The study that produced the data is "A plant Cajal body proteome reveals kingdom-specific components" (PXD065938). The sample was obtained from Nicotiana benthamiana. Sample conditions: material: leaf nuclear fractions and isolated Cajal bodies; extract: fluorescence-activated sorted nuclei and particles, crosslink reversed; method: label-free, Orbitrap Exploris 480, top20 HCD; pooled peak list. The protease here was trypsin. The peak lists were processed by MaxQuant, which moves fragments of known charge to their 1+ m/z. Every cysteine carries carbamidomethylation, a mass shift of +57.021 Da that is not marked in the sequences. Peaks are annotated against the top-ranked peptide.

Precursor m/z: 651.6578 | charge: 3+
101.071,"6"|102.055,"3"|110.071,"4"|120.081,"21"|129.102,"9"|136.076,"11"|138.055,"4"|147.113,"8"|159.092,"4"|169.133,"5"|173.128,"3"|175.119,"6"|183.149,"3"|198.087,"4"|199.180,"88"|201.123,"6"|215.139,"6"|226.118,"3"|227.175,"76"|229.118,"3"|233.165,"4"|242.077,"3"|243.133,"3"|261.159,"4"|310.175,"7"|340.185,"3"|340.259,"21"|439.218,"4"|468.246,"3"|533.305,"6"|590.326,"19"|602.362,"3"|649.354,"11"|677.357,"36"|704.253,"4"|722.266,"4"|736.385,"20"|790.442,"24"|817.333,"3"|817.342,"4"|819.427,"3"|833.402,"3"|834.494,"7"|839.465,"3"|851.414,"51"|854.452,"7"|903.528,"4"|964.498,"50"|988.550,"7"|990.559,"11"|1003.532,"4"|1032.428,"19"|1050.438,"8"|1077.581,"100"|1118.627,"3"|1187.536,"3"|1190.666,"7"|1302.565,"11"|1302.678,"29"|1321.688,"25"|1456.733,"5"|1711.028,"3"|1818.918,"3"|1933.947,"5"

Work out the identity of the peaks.
175.12 [y(1)], 533.31 [y(5)], 590.33 [y(6)], 677.36 [y(7)], 790.44 [y(8)], 903.53 [y(9)], 990.56 [y(10)], 1118.63 [y(11)], 722.27 [b(7)], 1050.44 [b(10)], 704.25 [b(7)-H2O], 817.34 [b(8)-H2O], 1032.43 [b(10)-H2O], 101.07 [imm(Q)], 102.06 [imm(E)]

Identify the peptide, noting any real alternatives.
M(ox)EEAGSTLQSLLSGGVTTR [high, 99%]

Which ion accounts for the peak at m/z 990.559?
The peak at m/z 990.559 is the ion y(10), which here means the last 10 residues (SLLSGGVTTR), charge 1+.

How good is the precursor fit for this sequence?
The error is -0.3 ppm, given a calculated m/z of 651.6580.